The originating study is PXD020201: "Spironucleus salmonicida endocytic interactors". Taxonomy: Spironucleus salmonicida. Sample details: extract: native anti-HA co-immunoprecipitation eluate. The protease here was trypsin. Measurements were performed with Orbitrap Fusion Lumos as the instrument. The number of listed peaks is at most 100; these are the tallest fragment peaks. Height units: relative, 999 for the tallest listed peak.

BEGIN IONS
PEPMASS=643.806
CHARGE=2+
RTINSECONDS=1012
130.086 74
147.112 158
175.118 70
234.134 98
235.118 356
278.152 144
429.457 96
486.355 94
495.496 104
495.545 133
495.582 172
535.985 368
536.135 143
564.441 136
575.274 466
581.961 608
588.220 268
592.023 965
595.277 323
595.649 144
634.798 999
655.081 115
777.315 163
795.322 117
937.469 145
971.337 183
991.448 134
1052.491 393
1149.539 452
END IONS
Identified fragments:
y1 +K 147.112
y2 +M 278.152
y8 937.469
y9 +D 1052.491
y10 +P 1149.539
y10^2 575.274
b2 +HP 235.118
b7 795.322
y1-NH3 130.086
b7-H2O 777.315
b9-H2O 991.448
precursor-H2O^2 634.798
Matches:
1. HPDTNETLTMK: confident
PTMs: none; Chemical formula: C53H87N15O20S; Bond coverage: 6 of 10; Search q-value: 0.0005; Precursor neutral mass: 1285.597 Da